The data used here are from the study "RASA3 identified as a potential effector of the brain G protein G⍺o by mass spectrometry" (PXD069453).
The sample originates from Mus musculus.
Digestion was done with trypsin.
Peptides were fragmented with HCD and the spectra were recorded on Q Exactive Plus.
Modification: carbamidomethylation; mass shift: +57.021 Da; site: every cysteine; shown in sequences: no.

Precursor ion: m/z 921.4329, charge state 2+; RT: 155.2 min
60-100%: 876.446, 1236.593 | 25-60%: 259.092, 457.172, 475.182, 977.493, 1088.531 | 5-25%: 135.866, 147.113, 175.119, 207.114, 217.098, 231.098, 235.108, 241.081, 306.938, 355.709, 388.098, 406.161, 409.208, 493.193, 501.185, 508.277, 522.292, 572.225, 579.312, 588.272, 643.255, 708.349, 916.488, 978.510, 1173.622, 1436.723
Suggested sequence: EEFSIMQTPAGELFDK - 99%
Mods: none
Formula: C82H124N18O28S
Monoisotopic mass: 1840.8553 Da
Matched intensity: 74%
Organism: Mus musculus
Neutral mass: 1840.851 Da
Interpreted peaks:
147.113 y1
409.208 y3
522.292 y4
876.446 y8
977.493 y9
1236.593 y11
259.092 b2
406.161 b3
493.193 b4
1088.531 y10-NH3
241.081 b2-H2O
475.182 b4-H2O
588.272 b5-H2O
231.098 a2
207.114 internal-FS-CO
217.098 internal-FS-H2O
235.108 internal-FS